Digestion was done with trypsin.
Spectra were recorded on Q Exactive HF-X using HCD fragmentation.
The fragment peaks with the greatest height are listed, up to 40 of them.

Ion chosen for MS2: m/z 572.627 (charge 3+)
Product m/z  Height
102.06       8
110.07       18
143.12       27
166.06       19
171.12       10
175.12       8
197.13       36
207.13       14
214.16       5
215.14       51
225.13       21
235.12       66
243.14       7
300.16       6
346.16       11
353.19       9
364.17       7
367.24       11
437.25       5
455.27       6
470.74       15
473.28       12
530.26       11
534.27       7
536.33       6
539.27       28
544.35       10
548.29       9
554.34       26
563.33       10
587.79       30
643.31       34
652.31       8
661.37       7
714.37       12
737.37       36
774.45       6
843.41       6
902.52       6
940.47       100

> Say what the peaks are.
a1: 102.06
imm. H: 110.07
internal LG-CO: 143.12
internal LG: 171.12
y1: 175.12
internal PH-CO: 207.13
a2: 215.14
b2-H2O: 225.13
internal PH: 235.12
b2: 243.14
b3: 300.16
internal EPH-H2O: 346.16
internal EPH: 364.17
y3: 437.25
y8(2+): 470.74
b10(2+): 530.26
y9(2+): 539.27
y10(2+): 587.79
y11-H2O(2+): 643.31
y11(2+): 652.31
y6: 714.37
y13(2+): 737.37
y7: 843.41
y8: 940.47

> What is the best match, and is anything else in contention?
1) ELGLEPHPEGGYYVR (confidence 99%)
Further peaks fit a co-eluting peptide: QLQLLTNSAR/2 at m/z 572.34, with y5 548.29, y6 661.37, y7 774.45, y8 902.52